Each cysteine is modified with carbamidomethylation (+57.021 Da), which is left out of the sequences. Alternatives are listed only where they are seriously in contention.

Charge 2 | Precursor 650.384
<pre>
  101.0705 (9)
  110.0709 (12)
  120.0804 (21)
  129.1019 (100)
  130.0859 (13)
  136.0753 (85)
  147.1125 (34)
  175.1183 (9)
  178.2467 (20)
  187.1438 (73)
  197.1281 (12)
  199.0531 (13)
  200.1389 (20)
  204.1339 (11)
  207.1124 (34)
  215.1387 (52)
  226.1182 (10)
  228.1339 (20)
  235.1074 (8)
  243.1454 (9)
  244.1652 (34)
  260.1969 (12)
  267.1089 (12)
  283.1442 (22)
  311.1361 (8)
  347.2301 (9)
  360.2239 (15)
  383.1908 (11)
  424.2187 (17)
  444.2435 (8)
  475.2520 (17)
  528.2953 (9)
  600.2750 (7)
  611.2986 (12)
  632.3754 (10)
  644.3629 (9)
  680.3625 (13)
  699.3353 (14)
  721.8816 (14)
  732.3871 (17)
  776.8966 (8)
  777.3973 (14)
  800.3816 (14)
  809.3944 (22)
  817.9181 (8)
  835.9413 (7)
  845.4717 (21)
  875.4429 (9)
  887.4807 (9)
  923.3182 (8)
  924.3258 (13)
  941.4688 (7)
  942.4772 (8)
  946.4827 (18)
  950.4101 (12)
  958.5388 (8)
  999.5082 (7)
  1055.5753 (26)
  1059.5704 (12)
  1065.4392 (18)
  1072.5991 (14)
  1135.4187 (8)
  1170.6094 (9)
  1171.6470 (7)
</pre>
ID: KVNILSGIN[Deamidated]GVGK (prob. 0.98)
Mods: deamidation on N9
Molecular formula: C57H102N16O18
Calculated monoisotopic mass: 1298.7558 Da
Explained intensity: 24%
Backbone bonds with an ion: 7 of 12
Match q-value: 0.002
Stretches of unproven order: K1-V2, N3-I4, S6-I8, G10-V11
Ion assignments:
y1-H2O 129.1019
y1-NH3 130.0859
y1 147.1125
y2 204.1339
y4 360.2239
y5 475.2520
y8 732.3871
y9 845.4717
y11-NH3 1055.5753
y11 1072.5991

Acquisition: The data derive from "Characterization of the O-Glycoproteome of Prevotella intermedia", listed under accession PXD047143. The sample was obtained from Prevotella intermedia ATCC 25611 = DSM 20706. The sample: strain: ATCC 25611. Proteolytic enzyme: trypsin. For these measurements the instrument was Orbitrap Fusion Lumos.